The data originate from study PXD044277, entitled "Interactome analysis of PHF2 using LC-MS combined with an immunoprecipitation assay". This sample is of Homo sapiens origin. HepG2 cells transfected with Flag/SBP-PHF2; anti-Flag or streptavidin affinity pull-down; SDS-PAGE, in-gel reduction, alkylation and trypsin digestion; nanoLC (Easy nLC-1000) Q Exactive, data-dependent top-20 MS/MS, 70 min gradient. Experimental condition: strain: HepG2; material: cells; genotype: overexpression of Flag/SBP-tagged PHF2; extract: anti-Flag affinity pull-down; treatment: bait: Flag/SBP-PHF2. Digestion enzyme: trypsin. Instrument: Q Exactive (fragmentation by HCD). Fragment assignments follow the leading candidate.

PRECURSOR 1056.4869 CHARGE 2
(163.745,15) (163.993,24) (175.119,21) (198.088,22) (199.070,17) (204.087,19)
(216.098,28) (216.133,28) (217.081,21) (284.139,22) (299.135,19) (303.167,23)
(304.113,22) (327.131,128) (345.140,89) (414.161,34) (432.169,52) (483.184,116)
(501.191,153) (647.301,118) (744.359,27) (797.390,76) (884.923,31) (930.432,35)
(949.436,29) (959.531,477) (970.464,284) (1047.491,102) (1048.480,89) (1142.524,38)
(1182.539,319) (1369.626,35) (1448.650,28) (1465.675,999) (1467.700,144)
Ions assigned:
y1 +R: 175.119
y10: 970.464
y12 +PD: 1182.539
y14 +PW: 1465.675
y15++ +K: 797.390
b2 +(cam)-AS: 216.098
b3 +E: 345.140
b4 +S: 432.169
b6 +SK: 647.301
b7 +P: 744.359
b8 +W: 930.432
b10 +PD: 1142.524
y14-NH3: 1448.650
b2-H2O: 198.088
b3-H2O: 327.131
b4-H2O: 414.161
b5-H2O: 501.191
p-H2O++: 1047.491
int SE-H2O: 199.070
int SK: 216.133
int SE: 217.081
int PW: 284.139
int SSK: 303.167
int SES: 304.113
ID: (cam)-ASESSKPWPDATYGTGSASR - 35%; else other - 65%
Observed mass: 2110.959 Da